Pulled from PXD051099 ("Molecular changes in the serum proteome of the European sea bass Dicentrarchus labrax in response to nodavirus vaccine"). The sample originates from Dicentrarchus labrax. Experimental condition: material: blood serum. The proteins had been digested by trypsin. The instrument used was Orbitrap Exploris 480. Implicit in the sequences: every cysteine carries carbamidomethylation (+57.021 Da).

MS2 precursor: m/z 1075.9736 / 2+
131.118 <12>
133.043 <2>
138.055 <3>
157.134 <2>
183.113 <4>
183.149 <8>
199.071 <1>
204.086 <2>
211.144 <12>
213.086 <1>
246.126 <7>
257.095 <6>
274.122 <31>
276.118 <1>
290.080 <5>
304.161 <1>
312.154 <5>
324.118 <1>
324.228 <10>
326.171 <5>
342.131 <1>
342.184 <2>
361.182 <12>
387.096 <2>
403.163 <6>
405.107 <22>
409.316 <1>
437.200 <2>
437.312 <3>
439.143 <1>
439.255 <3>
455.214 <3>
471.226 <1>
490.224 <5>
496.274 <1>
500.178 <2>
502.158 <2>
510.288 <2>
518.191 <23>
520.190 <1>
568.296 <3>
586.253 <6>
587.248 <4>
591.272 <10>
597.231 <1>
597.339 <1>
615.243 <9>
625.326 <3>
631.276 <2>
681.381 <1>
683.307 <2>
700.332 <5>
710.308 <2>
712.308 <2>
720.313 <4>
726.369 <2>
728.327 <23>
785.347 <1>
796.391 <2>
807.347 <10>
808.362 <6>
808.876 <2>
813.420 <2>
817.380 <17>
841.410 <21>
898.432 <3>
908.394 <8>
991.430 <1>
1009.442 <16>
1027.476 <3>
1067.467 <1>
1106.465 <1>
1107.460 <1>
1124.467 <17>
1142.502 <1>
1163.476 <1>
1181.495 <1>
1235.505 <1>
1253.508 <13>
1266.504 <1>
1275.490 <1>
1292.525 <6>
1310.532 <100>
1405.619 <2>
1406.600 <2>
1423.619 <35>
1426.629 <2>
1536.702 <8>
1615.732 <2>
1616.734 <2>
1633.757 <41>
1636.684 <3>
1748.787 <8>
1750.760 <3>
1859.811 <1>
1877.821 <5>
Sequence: LCEDPLLGEDTTSETEGRE 99%
Molecular formula: C86H139N23O39S
Explained intensity: 85%
Bonds covered: 16 of 18
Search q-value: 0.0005
Protein: Prothrombin (f2, A0A8C4GZK5)
Protein positions: 288-306
Specificity: one end was not made by the enzyme
Interpreted peaks: [(304.161, "y2+"), (361.182, "y3+"), (490.224, "y4+"), (591.272, "y5+"), (720.313, "y6+"), (807.347, "y7+"), (908.394, "y8+"), (1009.442, "y9+"), (1124.467, "y10+"), (1253.508, "y11+"), (1310.532, "y12+"), (1423.619, "y13+"), (712.308, "y13++"), (1536.702, "y14+"), (1633.757, "y15+"), (817.380, "y15++"), (1748.787, "y16+"), (1877.821, "y17+"), (274.122, "b2+"), (403.163, "b3+"), (518.191, "b4+"), (615.243, "b5+"), (728.327, "b6+"), (841.410, "b7+"), (898.432, "b8+"), (1027.476, "b9+"), (1142.502, "b10+"), (991.430, "y9-H2O+"), (1106.465, "y10-H2O+"), (1235.505, "y11-H2O+"), (1292.525, "y12-H2O+"), (1406.600, "y13-NH3+"), (1615.732, "y15-H2O+"), (1616.734, "y15-NH3+"), (1859.811, "y17-H2O+"), (500.178, "b4-H2O+"), (597.231, "b5-H2O+"), (246.126, "a2+"), (587.248, "a5+"), (700.332, "a6+"), (813.420, "a7+"), (1067.467, "prec-NH3++"), (183.149, "internal PL-CO"), (211.144, "internal PL"), (213.086, "internal DP"), (290.080, "internal CE"), (324.118, "internal EDP-H2O"), (324.228, "internal PLL"), (326.171, "internal DPL"), (342.131, "internal EDP"), (387.096, "internal CED-H2O"), (405.107, "internal CED"), (439.255, "internal DPLL"), (455.214, "internal EDPL"), (502.158, "internal CEDP"), (510.288, "internal PLLGE"), (133.043, "immonium C(cam)"), (1107.460, "y10-H2O+ iso1")]